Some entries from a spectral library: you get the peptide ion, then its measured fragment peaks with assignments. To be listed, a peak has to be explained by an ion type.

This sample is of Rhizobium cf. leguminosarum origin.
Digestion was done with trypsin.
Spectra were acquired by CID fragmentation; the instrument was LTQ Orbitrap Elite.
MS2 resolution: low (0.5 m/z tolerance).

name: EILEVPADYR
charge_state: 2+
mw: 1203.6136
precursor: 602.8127
[214.91 7] [a2+]
[242.90 12] [b2+]
[337.99 13] [y2+]
[355.99 3] [b3+]
[453.03 2] [y3+]
[467.04 20] [b4-H2O+]
[468.02 3] [b4-H2O+ M+1]
[481.60 8] [y8++]
[485.03 6] [b4+]
[524.09 5] [y4+]
[525.04 2] [y4+ M+1]
[538.16 4] [y9++]
[556.16 3] [a5+]
[566.17 26] [b5-H2O+]
[567.05 4] [b5-H2O+ M+1]
[584.17 23] [b5+]
[585.20 6] [b5+ M+1]
[593.68 3] [parent-H2O++]
[621.18 100] [y5+]
[622.07 20] [y5+ M+1]
[720.21 28] [y6+]
[721.20 8] [y6+ M+1]
[849.27 14] [y7+]
[850.19 5] [y7+ M+1]
[867.21 4] [b8+]
[962.35 12] [y8+]
[963.24 4] [y8+ M+1]
Certainty: high